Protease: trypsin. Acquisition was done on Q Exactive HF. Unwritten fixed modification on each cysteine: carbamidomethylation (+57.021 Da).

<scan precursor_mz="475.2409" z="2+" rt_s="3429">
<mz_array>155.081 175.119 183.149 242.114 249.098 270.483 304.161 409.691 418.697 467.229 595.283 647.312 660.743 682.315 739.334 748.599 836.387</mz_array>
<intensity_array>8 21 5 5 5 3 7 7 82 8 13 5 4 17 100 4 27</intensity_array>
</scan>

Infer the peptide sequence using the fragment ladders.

The precursor's neutral mass is 948.467 Da, given m/z 475.2409 and charge 2+.

y ladder as read from the C-terminus, with water plus a proton (19.018) as the base:
y1 175.119: +156.101 = R
y2 304.161: +129.042 = E
y3 467.229: +163.068 = Y
y4 595.283: +128.054 = Q
y5 682.315: +87.032 = S
y6 739.334: +57.019 = G
y7 836.387: +97.053 = P
What remains between the final y ion and the whole peptide (MH+)? 113.09 = L/I

The sequence assigned to this spectrum is LPGSQYER, and its computed mass is 948.466 Da. Caveat: nothing in these steps tells L from I.

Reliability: 99%
Annotation: 155.081: internal PG; 175.119: y1; 183.149: a2; 242.114: internal PGS; 304.161: y2; 409.691: y7-H2O++; 418.697: y7++; 467.229: y3; 595.283: y4; 682.315: y5; 739.334: y6; 836.387: y7